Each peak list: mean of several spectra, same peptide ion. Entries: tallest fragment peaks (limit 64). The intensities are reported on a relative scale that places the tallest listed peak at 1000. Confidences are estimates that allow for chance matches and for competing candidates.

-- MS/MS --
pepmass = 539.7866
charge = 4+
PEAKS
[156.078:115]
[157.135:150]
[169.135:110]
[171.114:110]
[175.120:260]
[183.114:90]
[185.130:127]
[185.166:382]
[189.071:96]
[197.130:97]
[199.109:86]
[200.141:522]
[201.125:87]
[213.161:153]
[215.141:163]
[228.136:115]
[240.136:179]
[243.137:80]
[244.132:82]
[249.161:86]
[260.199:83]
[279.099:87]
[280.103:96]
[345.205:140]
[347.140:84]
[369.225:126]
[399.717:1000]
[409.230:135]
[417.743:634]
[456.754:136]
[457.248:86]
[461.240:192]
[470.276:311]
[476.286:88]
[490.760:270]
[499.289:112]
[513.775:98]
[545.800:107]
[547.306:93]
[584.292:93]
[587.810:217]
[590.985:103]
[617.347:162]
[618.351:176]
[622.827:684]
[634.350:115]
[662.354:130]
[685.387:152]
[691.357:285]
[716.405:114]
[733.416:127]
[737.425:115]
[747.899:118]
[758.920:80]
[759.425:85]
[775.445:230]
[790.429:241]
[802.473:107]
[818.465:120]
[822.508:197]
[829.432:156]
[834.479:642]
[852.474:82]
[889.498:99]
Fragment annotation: 175.120: y1 +R, 369.225: y3 +PP, 470.276: y4 +T, 399.717: y7²⁺ +GRD, 513.775: y9²⁺ +LD, 622.827: y11²⁺ +AF, 691.357: y12²⁺ +H, 461.240: y12³⁺, 747.899: y13²⁺ +L, 829.432: y14²⁺ +Y, 590.985: y15³⁺ +I, 499.289: b5, 662.354: b6 +Y, 775.445: b7 +L, 456.754: b8²⁺ +H, 457.248: b8²⁺ M+1
Proposed peptides:
- GAEKIYLHAFLDGRDTPPR (prob. 99%)
Modifications: none | Theoretical neutral mass: 2155.1174 Da | Explained intensity: 35% | Bonds covered: 10 of 18 | Species: Escherichia coli | Order not fixed by the main ion series: G1-K4, A9-F10, L11-D12, G13-D15

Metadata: Source organism: Escherichia coli. Fragmentation technique: HCD.